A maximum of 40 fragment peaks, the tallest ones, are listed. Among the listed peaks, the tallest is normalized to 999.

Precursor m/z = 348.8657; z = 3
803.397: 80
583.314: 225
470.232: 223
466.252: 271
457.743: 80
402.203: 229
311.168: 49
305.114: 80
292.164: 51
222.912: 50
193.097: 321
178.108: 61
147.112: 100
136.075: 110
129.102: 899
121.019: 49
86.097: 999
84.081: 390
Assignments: 147.112 y1 +K; 178.108 y3(2+) +HA; 470.232 y4 +D; 583.314 y5 +I; 292.164 y5(2+); 803.397 y7 +GY; 402.203 y7(2+); 466.252 y8(2+) +K; 311.168 y8(3+); 129.102 y1-H2O; 457.743 y8-NH3(2+); 84.081 imm K-NH3; 86.097 imm L/I; 136.075 imm Y
Best hit: IKGYIDHAK
Assignment confidence: 99%
Monoisotopic mass: 1043.5764 Da | Precursor error: -1.1 ppm | Explained intensity: 88% | Backbone bonds with an ion: 6 of 8 | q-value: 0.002 | Source protein: Multifunctional fusion protein (PSYICH_LOCUS15693, A0A9P0GGQ2) | Organism: Psylliodes chrysocephalus | Order not fixed by the main ion series: G3-Y4, H7-A8

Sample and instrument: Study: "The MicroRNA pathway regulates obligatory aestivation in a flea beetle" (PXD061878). The biological material was derived from Psylliodes chrysocephalus. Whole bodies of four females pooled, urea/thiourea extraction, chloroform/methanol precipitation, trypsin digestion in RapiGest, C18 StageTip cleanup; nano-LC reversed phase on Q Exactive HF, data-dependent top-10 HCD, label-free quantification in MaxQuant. Conditions of this sample: material: whole body, adult females (pool of 4). Peptides were generated by digestion with trypsin. Fragment ions were generated by HCD.